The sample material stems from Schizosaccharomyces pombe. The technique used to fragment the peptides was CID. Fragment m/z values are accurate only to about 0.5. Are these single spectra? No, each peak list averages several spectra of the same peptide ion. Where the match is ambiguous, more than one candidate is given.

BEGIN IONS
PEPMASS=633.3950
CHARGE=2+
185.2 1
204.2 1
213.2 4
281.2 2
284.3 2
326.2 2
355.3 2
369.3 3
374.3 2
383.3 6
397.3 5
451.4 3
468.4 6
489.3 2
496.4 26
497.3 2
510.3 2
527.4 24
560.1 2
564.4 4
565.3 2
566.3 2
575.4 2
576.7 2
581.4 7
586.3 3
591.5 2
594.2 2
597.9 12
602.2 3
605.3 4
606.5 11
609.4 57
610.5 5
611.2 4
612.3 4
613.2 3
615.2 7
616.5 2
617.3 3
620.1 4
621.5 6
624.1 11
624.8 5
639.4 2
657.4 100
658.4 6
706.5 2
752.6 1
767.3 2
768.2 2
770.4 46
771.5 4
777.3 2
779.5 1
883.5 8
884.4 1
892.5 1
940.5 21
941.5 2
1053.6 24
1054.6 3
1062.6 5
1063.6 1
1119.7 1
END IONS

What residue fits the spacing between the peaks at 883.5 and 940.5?
They sit 57.0 apart, and that matches glycine (G) (residue mass 57.0).

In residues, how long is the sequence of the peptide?
Peptide length = 13 residues.

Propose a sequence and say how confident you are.
IVLGLIPADGIGK, probability 99%

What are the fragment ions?
213.2 = b2, 326.2 = b3, 383.3 = b4, 468.4 = a5, 489.3 = y5, 496.4 = b5, 497.3 = b5 isotope, 527.4 = y11^2+, 581.4 = a6, 591.5 = b6-H2O, 609.4 = b6, 610.5 = b6 isotope, 624.1 = parent-H2O^2+, 657.4 = y7, 658.4 = y7 isotope, 706.5 = b7, 770.4 = y8, 771.5 = y8 isotope, 883.5 = y9, 884.4 = y9 isotope, 892.5 = b9, 940.5 = y10, 941.5 = y10 isotope, 1053.6 = y11, 1054.6 = y11 isotope, 1062.6 = b11, 1063.6 = b11 isotope, 1119.7 = b12

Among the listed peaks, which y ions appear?
y5, y7, y8, y9, y10 and y11.

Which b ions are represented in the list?
b2, b3, b4, b5, b6, b7, b9, b11 and b12.

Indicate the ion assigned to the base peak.
m/z 657.4: y7, the last 7 residues (PADGIGK), charge 1+.